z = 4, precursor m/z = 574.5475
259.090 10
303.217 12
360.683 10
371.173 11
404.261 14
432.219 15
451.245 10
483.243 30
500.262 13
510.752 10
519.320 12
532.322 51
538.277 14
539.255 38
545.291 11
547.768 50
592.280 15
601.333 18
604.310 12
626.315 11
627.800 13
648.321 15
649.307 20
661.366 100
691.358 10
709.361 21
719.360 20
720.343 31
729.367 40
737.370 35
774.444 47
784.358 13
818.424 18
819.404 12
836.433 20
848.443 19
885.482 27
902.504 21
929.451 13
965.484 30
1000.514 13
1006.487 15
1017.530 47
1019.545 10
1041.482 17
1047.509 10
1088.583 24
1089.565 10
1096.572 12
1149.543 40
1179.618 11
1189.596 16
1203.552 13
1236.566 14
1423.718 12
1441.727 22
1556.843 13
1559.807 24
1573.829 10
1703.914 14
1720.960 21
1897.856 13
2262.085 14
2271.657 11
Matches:
  [Carbamidomethyl]-QKHSQAVEELADQLEQTKR - likely
  QKH[Carbamidomethyl]SQAVEELADQLEQTKR - unlikely
Precursor neutral mass: 2294.161 Da
Interpreted peaks, assuming the first: y2 at 303.217; y3 at 404.261; y4 at 532.322; y5 at 661.366; y6 at 774.444; y7 at 902.504; y8 at 1017.530; y9 at 1088.583; y10++ at 601.333; b3 at 451.245; b4 at 538.277; b6 at 737.370; b7 at 836.433; b8 at 965.484; b8++ at 483.243; b9++ at 547.768; b10++ at 604.310; y7-NH3 at 885.482; y8-NH3 at 1000.514; y8-H2O++ at 500.262; y12-H2O at 1441.727; b5-H2O at 648.321; b5-NH3 at 649.307; b6-H2O at 719.360; b6-NH3 at 720.343; b7-H2O at 818.424; b7-NH3 at 819.404; b9-NH3++ at 539.255; b10-H2O at 1189.596

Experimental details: organism=Mus musculus. Sample details: material: bone marrow myeloma cells; treatment: immunoprecipitation with anti-YBX1 antibody; extract: YBX1 immunoprecipitate, in-gel trypsin digest. Enzymatic digestion was performed using trypsin. Recorded with CID fragmentation (instrument: Q Exactive HF).